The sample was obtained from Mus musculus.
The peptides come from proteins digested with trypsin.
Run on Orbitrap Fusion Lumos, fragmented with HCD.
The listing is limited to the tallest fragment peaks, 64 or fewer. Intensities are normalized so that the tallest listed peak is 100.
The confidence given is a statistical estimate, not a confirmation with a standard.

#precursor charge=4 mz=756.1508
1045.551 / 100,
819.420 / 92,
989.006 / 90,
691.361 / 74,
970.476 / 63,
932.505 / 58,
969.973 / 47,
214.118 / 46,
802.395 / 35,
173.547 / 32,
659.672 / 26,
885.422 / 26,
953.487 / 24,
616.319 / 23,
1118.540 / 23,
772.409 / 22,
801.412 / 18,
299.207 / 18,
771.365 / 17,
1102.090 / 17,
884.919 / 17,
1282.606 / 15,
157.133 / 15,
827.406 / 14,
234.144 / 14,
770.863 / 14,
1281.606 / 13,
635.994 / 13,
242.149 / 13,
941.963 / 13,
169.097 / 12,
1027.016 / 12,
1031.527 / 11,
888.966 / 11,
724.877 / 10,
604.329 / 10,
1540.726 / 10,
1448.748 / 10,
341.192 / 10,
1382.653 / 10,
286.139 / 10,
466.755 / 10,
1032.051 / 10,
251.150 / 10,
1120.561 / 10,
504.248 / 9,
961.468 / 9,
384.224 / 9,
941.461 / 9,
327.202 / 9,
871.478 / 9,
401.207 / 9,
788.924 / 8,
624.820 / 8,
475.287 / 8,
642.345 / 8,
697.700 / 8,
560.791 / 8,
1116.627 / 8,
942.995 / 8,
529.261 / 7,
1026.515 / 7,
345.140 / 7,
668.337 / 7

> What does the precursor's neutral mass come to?
Neutral mass = 4 × (m/z − 1.00728) = 3020.574 Da.

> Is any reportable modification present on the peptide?
None.

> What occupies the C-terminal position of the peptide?
Residue: lysine (K).

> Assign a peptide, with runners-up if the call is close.
HLKGQQDEALQSLKEAEALIQSEQLSK, probability 0.99

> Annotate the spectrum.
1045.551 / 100 [b19^2],
819.420 / 92 [y7],
989.006 / 90 [b18^2],
691.361 / 74 [y6],
970.476 / 63 [unassigned],
932.505 / 58 [y8],
969.973 / 47 [unassigned],
214.118 / 46 [unassigned],
802.395 / 35 [y7-NH3],
173.547 / 32 [unassigned],
659.672 / 26 [b18^3],
885.422 / 26 [unassigned],
953.487 / 24 [b17^2],
616.319 / 23 [unassigned],
1118.540 / 23 [unassigned],
772.409 / 22 [unassigned],
801.412 / 18 [y7-H2O],
299.207 / 18 [int(LKG)],
771.365 / 17 [unassigned],
1102.090 / 17 [b20^2],
884.919 / 17 [unassigned],
1282.606 / 15 [unassigned],
157.133 / 15 [unassigned],
827.406 / 14 [unassigned],
234.144 / 14 [y2],
770.863 / 14 [unassigned],
1281.606 / 13 [unassigned],
635.994 / 13 [b17^3],
242.149 / 13 [int(LQ)],
941.963 / 13 [unassigned],
169.097 / 12 [unassigned],
1027.016 / 12 [unassigned],
1031.527 / 11 [unassigned],
888.966 / 11 [b16^2],
724.877 / 10 [b13^2],
604.329 / 10 [y5],
1540.726 / 10 [unassigned],
1448.748 / 10 [b13],
341.192 / 10 [unassigned],
1382.653 / 10 [unassigned],
286.139 / 10 [unassigned],
466.755 / 10 [y8^2],
1032.051 / 10 [unassigned],
251.150 / 10 [b2],
1120.561 / 10 [unassigned],
504.248 / 9 [b9^2],
961.468 / 9 [unassigned],
384.224 / 9 [unassigned],
941.461 / 9 [unassigned],
327.202 / 9 [unassigned],
871.478 / 9 [unassigned],
401.207 / 9 [y7-H2O^2],
788.924 / 8 [b14^2],
624.820 / 8 [b11^2],
475.287 / 8 [y4],
642.345 / 8 [unassigned],
697.700 / 8 [unassigned],
560.791 / 8 [b10^2],
1116.627 / 8 [y10],
942.995 / 8 [y17-NH3^2],
529.261 / 7 [unassigned],
1026.515 / 7 [unassigned],
345.140 / 7 [int(QSE)],
668.337 / 7 [b12^2]

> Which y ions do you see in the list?
y2, y4, y5, y6, y7, y8 and y10.

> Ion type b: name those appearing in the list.
b2, b9, b10, b11, b12, b13, b14, b16, b17, b18, b19 and b20.

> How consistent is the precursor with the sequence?
We calculate m/z 756.1517, so the error is -1.2 ppm.